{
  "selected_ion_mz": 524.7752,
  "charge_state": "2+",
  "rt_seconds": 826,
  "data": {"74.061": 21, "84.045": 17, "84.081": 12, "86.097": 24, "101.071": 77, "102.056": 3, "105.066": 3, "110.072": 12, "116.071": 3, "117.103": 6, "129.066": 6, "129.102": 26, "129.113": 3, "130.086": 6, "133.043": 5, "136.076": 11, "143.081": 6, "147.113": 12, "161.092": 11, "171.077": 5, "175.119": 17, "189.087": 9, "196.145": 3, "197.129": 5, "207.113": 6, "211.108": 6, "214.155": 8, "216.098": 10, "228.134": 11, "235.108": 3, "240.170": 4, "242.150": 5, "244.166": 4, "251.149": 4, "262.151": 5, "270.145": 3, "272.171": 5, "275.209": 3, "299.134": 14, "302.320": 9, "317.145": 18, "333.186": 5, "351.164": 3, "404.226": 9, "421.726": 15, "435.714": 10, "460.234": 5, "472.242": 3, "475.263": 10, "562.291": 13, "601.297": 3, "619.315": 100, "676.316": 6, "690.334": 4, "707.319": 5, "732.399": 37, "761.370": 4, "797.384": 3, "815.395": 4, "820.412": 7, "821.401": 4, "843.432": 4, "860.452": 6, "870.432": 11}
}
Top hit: TSQIGSAAASR, probability 99%
PTMs: none | Elemental formula: C41H73N15O17 | Calculated monoisotopic mass: 1047.5309 Da | Share of listed intensity explained: 65%
Ion assignments:
74.061  a1
84.045  immonium Q-NH3
86.097  immonium L/I
101.071  immonium Q
129.113  immonium R
143.081  internal-AA
161.092  a2
171.077  b2-H2O
175.119  y1
189.087  b2
214.155  internal-QI-CO
216.098  internal-SQ
242.150  internal-QI
262.151  y2
299.134  b3-H2O
317.145  b3
333.186  y3
404.226  y4
421.726  y9-H2O^2+
475.263  y5
562.291  y6
619.315  y7
732.399  y8
843.432  y9-NH3
860.452  y9

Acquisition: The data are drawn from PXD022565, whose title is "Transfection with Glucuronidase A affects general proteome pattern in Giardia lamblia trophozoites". Sample origin: Giardia duodenalis assemblage B. Experimental condition: strain: WBC6; material: trophozoites; genotype: wild type (untransfected); medium: modified TYI-S-33. Digestion enzyme: trypsin. The instrument in this experiment was Q Exactive HF; ions were fragmented by HCD.